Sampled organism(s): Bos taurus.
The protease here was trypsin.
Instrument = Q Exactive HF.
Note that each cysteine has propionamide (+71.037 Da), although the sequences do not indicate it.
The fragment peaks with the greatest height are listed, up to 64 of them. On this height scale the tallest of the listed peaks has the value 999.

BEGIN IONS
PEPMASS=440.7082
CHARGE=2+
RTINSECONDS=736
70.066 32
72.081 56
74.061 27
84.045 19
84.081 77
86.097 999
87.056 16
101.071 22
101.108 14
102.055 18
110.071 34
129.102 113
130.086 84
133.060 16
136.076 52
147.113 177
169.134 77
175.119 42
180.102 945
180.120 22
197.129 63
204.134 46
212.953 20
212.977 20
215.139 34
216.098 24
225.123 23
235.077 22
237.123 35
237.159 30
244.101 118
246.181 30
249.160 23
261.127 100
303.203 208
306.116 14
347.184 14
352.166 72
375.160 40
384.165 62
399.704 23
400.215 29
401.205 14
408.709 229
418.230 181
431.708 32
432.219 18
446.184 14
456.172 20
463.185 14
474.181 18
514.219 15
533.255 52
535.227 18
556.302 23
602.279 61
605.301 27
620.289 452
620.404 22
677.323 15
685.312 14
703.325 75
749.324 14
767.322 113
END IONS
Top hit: LM[+15.9949]SDN[+0.9840]GVK
Confidence: 0.99
Next best: n/a
Modifications: oxidation on M2 and deamidation on N5 | Chemical formula: C35H61N9O15S | Error: +1.2 ppm | Cleavages seen: 7 of 7 | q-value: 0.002 | Neutral mass: 879.402 Da | Order not shown by the fragments: none
Peaks accounted for: 72.081 [immonium V] | 84.081 [immonium K-17] | 86.097 [immonium L/I] | 101.108 [immonium K] | 129.102 [y(1)-18] | 130.086 [y(1)-17] | 147.113 [y(1)] | 197.129 [b(2)-64] | 235.077 [internal-M[+15.9949]S] | 246.181 [y(2)] | 261.127 [b(2)] | 303.203 [y(3)] | 352.166 [y(7)-64^2] | 375.160 [y(7)-18^2] | 384.165 [y(7)^2] | 401.205 [y(4)-17] | 408.709 [parent-64^2] | 418.230 [y(4)] | 463.185 [b(4)] | 533.255 [y(5)] | 602.279 [y(6)-18] | 620.289 [y(6)] | 703.325 [y(7)-64] | 767.322 [y(7)]